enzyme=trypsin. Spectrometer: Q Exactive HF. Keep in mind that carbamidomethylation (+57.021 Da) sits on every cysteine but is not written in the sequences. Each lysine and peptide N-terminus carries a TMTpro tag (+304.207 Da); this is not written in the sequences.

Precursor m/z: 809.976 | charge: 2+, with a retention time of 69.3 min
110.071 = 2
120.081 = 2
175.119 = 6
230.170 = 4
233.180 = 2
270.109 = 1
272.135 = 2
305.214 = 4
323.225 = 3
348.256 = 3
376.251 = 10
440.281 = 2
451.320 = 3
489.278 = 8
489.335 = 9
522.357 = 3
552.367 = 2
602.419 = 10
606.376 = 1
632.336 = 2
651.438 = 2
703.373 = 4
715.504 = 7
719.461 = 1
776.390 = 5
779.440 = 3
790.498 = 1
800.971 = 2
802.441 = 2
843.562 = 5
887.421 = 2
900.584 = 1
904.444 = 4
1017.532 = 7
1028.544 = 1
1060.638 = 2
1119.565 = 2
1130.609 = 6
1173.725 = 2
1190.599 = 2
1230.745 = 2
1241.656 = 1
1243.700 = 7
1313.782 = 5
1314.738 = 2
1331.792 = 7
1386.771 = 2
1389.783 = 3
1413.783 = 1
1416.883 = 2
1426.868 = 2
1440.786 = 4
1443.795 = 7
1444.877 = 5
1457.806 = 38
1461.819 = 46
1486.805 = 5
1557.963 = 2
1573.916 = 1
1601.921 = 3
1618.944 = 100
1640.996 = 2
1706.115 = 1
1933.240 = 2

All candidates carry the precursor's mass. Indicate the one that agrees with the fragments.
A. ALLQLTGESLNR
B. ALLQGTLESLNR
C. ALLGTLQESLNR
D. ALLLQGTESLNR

Option D.

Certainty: confident, 99%
Fragment annotation:
175.12 → y1
272.14 → y2-NH3
305.21 → tag ion
348.26 → a1
376.25 → b1
489.28 → y4
489.34 → b2
602.42 → b3
715.50 → b4
776.39 → y7
800.97 → prec-H2O^2+
843.56 → b5
887.42 → y8-NH3
900.58 → b6
904.44 → y8
1017.53 → y9
1130.61 → y10
1243.70 → y11
1618.94 → prec